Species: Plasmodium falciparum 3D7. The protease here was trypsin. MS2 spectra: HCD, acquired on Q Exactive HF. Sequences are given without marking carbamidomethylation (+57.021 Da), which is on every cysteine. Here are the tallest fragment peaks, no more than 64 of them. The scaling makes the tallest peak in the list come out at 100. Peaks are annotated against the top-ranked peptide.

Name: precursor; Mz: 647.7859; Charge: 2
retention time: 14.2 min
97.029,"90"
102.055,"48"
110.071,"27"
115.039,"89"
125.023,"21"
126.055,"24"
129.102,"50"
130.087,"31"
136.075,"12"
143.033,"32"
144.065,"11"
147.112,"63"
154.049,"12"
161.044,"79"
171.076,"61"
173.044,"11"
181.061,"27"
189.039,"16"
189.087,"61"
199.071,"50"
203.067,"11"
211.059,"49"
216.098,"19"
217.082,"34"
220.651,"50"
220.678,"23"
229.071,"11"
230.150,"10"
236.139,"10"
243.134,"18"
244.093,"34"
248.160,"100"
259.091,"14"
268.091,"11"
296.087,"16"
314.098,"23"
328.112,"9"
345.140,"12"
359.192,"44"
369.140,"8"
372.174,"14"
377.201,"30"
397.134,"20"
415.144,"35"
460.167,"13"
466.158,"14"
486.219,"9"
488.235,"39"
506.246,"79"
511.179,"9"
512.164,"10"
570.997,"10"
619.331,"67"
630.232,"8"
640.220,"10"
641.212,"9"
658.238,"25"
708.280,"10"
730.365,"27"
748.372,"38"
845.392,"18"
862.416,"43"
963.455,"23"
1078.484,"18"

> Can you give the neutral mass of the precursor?
The calculation (m/z − 1.00728) × 2 returns 1293.557 Da.

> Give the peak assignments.
102.055: a1, 129.102: y1-H2O, 130.087: y1-NH3, 147.112: y1, 189.087: a2, 199.071: b2-H2O, 203.067: int(SD), 216.098: int(TN), 217.082: b2, 230.150: y2-H2O, 243.134: int(EI), 244.093: int(NE), 248.160: y2, 259.091: int(EE), 314.098: b3-H2O, 345.140: int(TNE), 359.192: y3-H2O, 372.174: int(EIE), 377.201: y3, 415.144: b4-H2O, 460.167: int(DTNE), 486.219: int(NEIE), 488.235: y4-H2O, 506.246: y4, 619.331: y5, 658.238: b6-H2O, 730.365: y6-H2O, 748.372: y6, 845.392: y7-NH3, 862.416: y7, 963.455: y8, 1078.484: y9

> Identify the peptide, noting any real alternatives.
ESDTNEIEETK
Reliability: 0.99
Other contenders: -

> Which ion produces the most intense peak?
Peak m/z 248.160 -> y2: the last 2 residues (TK), charge 1+.

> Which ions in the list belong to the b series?
b2.

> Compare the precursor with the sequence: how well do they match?
The mass error is 0.0 ppm, as the calculated m/z is 647.7859.